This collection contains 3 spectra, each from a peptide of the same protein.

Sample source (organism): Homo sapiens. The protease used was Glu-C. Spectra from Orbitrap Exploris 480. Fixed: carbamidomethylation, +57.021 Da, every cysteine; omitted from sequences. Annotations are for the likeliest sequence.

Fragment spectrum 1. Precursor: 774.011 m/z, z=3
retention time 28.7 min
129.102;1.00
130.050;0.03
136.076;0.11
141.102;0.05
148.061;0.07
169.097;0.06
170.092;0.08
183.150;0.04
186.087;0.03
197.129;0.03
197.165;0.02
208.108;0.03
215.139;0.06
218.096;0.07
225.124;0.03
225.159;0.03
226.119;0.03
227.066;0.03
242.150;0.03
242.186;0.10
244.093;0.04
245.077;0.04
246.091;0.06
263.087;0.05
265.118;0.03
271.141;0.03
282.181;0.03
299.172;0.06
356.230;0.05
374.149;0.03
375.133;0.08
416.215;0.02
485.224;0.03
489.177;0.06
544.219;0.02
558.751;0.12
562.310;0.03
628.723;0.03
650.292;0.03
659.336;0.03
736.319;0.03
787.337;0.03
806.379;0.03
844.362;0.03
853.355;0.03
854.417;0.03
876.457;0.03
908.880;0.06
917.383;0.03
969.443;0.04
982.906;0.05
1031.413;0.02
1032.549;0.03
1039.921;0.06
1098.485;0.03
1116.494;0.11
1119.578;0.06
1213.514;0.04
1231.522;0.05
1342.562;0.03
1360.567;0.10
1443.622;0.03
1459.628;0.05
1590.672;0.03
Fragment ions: 148.061 [y1 +E] | 263.087 [y2 +D] | 1116.494 [y8] | 558.751 [y8(2+)] | 1231.522 [y9 +D] | 1360.567 [y10 +E] | 1459.628 [y11 +V] | 1590.672 [y12 +M] | 853.355 [y13(2+) +D] | 917.383 [y14(2+) +Q] | 982.906 [y15(2+) +M] | 1039.921 [y16(2+) +N] | 736.319 [y17(3+) +K] | 242.186 [b2 +LK] | 356.230 [b3 +N] | 130.050 [y1-H2O] | 245.077 [y2-H2O] | 1098.485 [y8-H2O] | 1213.514 [y9-H2O] | 1342.562 [y10-H2O] | 1031.413 [y16-NH3(2+)] | 225.159 [b2-NH3] | 844.362 [b7-NH3] | 374.149 [NMQ internal] | 375.133 [MQD internal] | 489.177 [NMQD internal] | 562.310 [YRNK internal] | 136.076 [immonium Y]
Peptide matches:
* LKNMQDMVEDYRNKYEDE	confident, 99%

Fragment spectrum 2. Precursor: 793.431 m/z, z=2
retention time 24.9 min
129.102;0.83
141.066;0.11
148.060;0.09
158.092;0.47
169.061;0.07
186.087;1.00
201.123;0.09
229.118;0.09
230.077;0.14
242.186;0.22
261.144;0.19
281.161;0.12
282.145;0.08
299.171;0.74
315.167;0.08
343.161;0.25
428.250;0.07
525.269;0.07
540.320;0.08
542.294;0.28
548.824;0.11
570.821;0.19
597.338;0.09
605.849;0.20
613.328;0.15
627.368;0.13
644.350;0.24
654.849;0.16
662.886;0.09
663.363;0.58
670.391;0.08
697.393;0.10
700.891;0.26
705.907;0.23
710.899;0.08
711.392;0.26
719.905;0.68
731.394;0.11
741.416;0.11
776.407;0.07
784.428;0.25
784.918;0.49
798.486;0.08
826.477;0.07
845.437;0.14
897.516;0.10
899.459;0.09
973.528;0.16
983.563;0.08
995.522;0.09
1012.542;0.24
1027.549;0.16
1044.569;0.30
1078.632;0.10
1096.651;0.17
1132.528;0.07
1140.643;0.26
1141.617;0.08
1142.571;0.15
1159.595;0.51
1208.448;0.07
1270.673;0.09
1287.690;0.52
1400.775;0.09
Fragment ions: 148.060 [y1 +E] | 261.144 [y2 +L] | 731.394 [y6] | 845.437 [y7 +N] | 973.528 [y8 +K] | 1044.569 [y9 +A] | 1159.595 [y10 +D] | 1287.690 [y11 +K] | 644.350 [y11(2+)] | 1400.775 [y12 +L] | 700.891 [y12(2+)] | 186.087 [b2 +NA] | 299.171 [b3 +L] | 542.294 [b5 +KD] | 613.328 [b6 +A] | 983.563 [b9 +KNK] | 1096.651 [b10 +L] | 548.824 [b10(2+)] | 605.849 [b11(2+) +N] | 663.363 [b12(2+) +D] | 719.905 [b13(2+) +L] | 1027.549 [y9-NH3] | 1142.571 [y10-NH3] | 1270.673 [y11-NH3] | 169.061 [b2-NH3] | 281.161 [b3-H2O] | 282.145 [b3-NH3] | 525.269 [b5-NH3] | 1078.632 [b10-H2O] | 540.320 [b10-NH3(2+)] | 597.338 [b11-NH3(2+)] | 654.849 [b12-NH3(2+)] | 710.899 [b13-H2O(2+)] | 711.392 [b13-NH3(2+)] | 158.092 [a2] | 784.428 [precursor-H2O(2+)] | 784.918 [precursor-NH3(2+)] | 201.123 [DL-CO internal] | 229.118 [DL internal] | 230.077 [ND internal] | 242.186 [LK internal] | 315.167 [KDA internal] | 343.161 [LND internal] | 428.250 [ALKD internal]
Peptide matches:
* NALKDAKNKLNDLE	confident, 99%

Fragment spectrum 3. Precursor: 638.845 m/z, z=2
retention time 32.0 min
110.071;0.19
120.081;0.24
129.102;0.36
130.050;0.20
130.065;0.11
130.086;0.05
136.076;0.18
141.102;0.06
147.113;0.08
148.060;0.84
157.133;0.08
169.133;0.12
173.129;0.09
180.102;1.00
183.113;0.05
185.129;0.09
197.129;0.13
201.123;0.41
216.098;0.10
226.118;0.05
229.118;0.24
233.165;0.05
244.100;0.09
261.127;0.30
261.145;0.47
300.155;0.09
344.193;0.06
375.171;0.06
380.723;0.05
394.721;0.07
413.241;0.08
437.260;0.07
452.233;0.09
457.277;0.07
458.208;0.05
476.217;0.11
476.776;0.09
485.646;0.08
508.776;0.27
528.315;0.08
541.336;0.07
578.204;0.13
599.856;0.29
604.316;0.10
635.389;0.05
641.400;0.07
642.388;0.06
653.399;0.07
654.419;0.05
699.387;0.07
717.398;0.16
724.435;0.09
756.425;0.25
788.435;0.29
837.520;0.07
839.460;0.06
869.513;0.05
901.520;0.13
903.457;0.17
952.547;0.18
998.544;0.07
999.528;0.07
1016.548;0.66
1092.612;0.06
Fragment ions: 148.060 [y1 +E] | 261.145 [y2 +L] | 261.127 [b2 +LM[Oxidation]] | 375.171 [b3 +N] | 476.217 [b4 +T] | 604.316 [b5 +K] | 717.398 [b6 +L] | 788.435 [b7 +A] | 394.721 [b7(2+)] | 901.520 [b8 +L] | 1016.548 [b9 +D] | 508.776 [b9(2+)] | 130.050 [y1-H2O] | 197.129 [b2-CH4SO] | 458.208 [b4-H2O] | 653.399 [b6-CH4SO] | 699.387 [b6-H2O] | 724.435 [b7-CH4SO] | 837.520 [b8-CH4SO] | 952.547 [b9-CH4SO] | 998.544 [b9-H2O] | 999.528 [b9-NH3] | 300.155 [ALD internal] | 344.193 [NTK internal] | 413.241 [LALD internal] | 457.277 [NTKL internal]
Peptide matches:
* LM[Oxidation]NTKLALDLE	confident, 99%

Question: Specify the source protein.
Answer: Keratin, type II cytoskeletal 1 (KRT1, P04264).

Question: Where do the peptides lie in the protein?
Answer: LKNMQDMVEDYRNKYEDE (256-273), NALKDAKNKLNDLE (435-448), LMNTKLALDLE (468-478).

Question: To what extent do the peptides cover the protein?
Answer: The peptides cover 43 of the 644 residues, i.e. 7%.